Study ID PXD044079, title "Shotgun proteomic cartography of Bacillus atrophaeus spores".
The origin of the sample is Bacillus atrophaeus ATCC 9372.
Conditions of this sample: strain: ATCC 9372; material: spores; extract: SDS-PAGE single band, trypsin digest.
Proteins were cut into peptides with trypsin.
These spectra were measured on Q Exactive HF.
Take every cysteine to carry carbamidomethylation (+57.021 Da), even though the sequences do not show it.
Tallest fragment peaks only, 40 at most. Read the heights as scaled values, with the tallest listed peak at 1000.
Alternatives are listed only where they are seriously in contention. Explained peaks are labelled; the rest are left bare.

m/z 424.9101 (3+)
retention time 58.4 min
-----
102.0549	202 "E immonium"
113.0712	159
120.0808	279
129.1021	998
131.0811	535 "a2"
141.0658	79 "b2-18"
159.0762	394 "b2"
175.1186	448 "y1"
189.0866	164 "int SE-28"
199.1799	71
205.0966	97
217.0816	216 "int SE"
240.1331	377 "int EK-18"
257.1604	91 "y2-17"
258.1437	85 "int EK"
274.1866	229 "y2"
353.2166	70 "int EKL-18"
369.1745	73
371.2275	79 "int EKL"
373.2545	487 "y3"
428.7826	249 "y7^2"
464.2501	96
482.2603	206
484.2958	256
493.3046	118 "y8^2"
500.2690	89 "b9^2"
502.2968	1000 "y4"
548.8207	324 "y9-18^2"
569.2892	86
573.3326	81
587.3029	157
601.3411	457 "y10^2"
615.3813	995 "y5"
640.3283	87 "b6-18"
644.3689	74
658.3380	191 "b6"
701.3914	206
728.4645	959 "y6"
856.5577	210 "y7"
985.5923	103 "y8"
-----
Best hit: ASEEKLIEVVR
Conf.: 0.99
Calculated mass: 1271.7085 Da
Matched intensity: 74%
Bond coverage: 10 of 10
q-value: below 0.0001
Protein: S-adenosylmethionine synthase (metK, A0ABM5M0D9)
Organism: Bacillus atrophaeus
Neutral mass: 1271.708 Da